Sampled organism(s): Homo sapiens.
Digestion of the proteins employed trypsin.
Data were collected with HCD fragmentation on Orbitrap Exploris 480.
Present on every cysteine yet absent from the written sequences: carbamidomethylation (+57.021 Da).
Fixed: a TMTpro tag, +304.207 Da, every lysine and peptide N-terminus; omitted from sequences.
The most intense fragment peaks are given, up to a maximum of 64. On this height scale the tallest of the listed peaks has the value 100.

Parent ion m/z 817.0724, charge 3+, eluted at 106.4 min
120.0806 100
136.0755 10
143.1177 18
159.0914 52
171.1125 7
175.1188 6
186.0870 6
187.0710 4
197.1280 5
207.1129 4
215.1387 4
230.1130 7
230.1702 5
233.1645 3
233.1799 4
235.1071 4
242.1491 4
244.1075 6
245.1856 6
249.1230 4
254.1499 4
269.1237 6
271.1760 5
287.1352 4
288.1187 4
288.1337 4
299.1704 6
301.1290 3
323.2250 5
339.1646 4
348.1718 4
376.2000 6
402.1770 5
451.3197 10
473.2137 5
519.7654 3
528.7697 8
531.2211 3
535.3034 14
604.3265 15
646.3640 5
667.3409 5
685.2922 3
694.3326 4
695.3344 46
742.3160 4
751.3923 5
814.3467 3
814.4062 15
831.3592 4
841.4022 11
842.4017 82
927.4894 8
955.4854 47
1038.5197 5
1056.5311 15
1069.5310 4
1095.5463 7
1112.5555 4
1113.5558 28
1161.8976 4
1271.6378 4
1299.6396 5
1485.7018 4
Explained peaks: 245.1856 is y2 +LL, 535.3034 is b2 +TE, 695.3344 is b3 +C, 842.4017 is b4 +F, 955.4854 is b5 +I, 1056.5311 is b6 +T, 1113.5558 is b7 +G, 1299.6396 is b8 +W, 1485.7018 is b10 +GE, 1038.5197 is b6-H2O, 1095.5463 is b7-H2O, 667.3409 is a3, 814.4062 is a4, 927.4894 is a5, 1271.6378 is a8, 143.1177 is internal GL-CO, 171.1125 is internal GL, 186.0870 is internal QG, 187.0710 is internal GE, 197.1280 is internal IT-H2O, 215.1387 is internal IT, 230.1130 is internal TQ, 242.1491 is internal AGL, 244.1075 is internal GW, 249.1230 is internal TF, 269.1237 is internal TQG-H2O, 287.1352 is internal TQG, 288.1187 is internal GET, 299.1704 is internal GAGL, 301.1290 is internal GWG, 402.1770 is internal TGWG, 120.0806 is immonium F, 159.0914 is immonium W
Likeliest peptide: TECFITGWGETQGTFGAGLL
How sure: probable, 90%
Calculated mass: 2448.1956 Da | Share of listed intensity explained: 77% | Cleavages seen: 9 of 19 | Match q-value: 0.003 | Species: Homo sapiens | Neutral mass: 2448.195 Da | Cleavage: one end was not made by the enzyme | Order taken from the database: T1-E2, G9-E10, T11-G18